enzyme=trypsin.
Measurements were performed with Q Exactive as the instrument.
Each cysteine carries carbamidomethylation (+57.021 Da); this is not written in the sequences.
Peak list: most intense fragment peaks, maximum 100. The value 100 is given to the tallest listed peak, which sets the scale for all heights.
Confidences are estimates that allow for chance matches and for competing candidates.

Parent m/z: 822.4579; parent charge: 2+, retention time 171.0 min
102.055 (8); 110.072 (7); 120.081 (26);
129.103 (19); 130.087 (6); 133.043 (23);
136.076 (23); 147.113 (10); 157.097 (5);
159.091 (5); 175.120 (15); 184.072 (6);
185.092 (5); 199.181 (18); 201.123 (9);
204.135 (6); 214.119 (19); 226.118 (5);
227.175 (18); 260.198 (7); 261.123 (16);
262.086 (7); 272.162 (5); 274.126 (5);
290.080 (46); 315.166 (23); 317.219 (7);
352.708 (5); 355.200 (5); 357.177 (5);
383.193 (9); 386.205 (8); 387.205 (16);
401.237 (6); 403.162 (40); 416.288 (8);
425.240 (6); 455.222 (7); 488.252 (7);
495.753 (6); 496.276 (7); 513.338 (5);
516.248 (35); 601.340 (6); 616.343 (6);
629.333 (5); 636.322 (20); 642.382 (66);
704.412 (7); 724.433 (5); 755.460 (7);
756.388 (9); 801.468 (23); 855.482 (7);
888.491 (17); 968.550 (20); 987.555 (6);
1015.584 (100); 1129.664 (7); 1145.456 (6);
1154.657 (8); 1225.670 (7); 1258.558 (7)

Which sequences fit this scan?
LLCEIPYLPEGVLK (secure)

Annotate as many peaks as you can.
ion	m/z
Imm-E	102.055
y1-H2O	129.103
y1-NH3	130.087
Imm-C(cam)	133.043
Imm-Y	136.076
y1	147.113
a2	199.181
b2	227.175
y2	260.198
PEGV internal	383.193
b3	387.205
LCE internal	403.162
y4	416.288
a4	488.252
PEGVL internal	496.276
b4	516.248
a5	601.340
b5	629.333
y6	642.382
y7	755.460
y9	1015.584

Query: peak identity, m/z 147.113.
At m/z 147.113 the ion is y1, which denotes the last residue (K), charge 1+.

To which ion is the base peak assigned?
You are looking at y9 at m/z 1015.584, which corresponds to the last 9 residues (PYLPEGVLK), charge 1+.

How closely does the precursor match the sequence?
Theory gives m/z 822.4575; the error is then +0.5 ppm.